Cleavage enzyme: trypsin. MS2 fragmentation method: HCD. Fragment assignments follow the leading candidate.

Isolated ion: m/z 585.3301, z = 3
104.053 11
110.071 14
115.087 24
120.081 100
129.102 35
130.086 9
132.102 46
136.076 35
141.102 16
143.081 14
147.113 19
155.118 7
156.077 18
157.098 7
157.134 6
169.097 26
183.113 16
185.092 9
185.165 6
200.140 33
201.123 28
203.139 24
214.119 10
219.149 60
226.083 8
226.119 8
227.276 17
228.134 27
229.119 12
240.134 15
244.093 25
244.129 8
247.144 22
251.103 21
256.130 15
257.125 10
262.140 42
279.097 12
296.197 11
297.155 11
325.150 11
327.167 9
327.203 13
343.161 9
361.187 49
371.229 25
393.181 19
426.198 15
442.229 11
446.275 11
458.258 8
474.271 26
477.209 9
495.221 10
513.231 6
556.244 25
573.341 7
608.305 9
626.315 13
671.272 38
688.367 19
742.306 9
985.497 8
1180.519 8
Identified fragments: 132.102 y1 | 203.139 y2 | 371.229 y4 | 458.258 y5 | 244.093 b2 | 343.161 b3 | 985.497 b10 | 226.083 b2-H2O | 325.150 b3-H2O | 426.198 b4-H2O | 513.231 b5-H2O | 626.315 b6-H2O
Sequence: ENVTSIIGNGVVLSPAAL (90%)
PTMs: none | Mass error: +3.6 ppm | Backbone bonds with an ion: 7 of 17 | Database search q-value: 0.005 | Measured neutral mass: 1752.968 Da | Peptide ends: one end was not made by the enzyme | Residues whose order the peaks leave open: E1-N2, T4-G10, V11-L13, P15-A16